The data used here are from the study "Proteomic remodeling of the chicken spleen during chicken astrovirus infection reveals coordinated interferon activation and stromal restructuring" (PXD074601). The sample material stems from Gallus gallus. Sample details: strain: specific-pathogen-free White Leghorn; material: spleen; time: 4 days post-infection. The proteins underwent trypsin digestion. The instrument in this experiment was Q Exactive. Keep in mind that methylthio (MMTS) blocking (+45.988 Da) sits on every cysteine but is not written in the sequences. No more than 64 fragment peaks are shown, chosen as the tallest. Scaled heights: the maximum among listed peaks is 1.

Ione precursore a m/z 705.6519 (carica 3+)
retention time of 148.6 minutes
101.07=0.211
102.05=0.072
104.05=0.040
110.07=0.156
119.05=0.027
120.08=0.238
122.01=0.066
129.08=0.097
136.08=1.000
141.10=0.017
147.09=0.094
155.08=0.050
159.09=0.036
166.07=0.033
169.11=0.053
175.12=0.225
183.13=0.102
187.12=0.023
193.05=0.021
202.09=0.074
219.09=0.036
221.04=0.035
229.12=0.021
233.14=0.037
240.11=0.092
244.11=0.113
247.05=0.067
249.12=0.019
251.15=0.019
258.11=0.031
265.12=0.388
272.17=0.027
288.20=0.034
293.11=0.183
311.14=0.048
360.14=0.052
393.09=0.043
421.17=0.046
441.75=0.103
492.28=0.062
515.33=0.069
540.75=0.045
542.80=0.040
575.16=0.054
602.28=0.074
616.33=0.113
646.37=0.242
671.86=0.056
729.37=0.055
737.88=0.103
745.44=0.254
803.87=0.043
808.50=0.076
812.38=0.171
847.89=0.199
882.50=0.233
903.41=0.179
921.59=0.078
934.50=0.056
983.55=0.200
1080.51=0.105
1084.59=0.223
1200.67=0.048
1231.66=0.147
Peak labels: 175.12 -> y1, 288.20 -> y2, 515.33 -> y4, 646.37 -> y5, 745.44 -> y6, 882.50 -> y7, 441.75 -> y7^2, 983.55 -> y8, 492.28 -> y8^2, 1084.59 -> y9, 542.80 -> y9^2, 1231.66 -> y10, 616.33 -> y10^2, 737.88 -> y12^2, 812.38 -> y13^2, 847.89 -> y14^2, 293.11 -> b2, 421.17 -> b3, 671.86 -> y11-H2O^2, 803.87 -> y13-NH3^2, 903.41 -> y15-NH3^2, 265.12 -> a2, 193.05 -> int. AC-CO, 221.04 -> int. AC, 249.12 -> int. FT, 258.11 -> int. EQ, 393.09 -> int. CNE, 101.07 -> imm. Q, 104.05 -> imm. M, 110.07 -> imm. H, 120.08 -> imm. F, 136.08 -> imm. Y
What it could be:
* YEQACNEFTTHVMNLLR (prob. 99%)
Modifications: only the fixed ones
Chemical formula: C90H139N25O28S3
Error: -2.1 ppm
Explained intensity: 73%
Bond coverage: 13 of 16
Order taken from the database: Y1-E2, N6-E7, N14-L15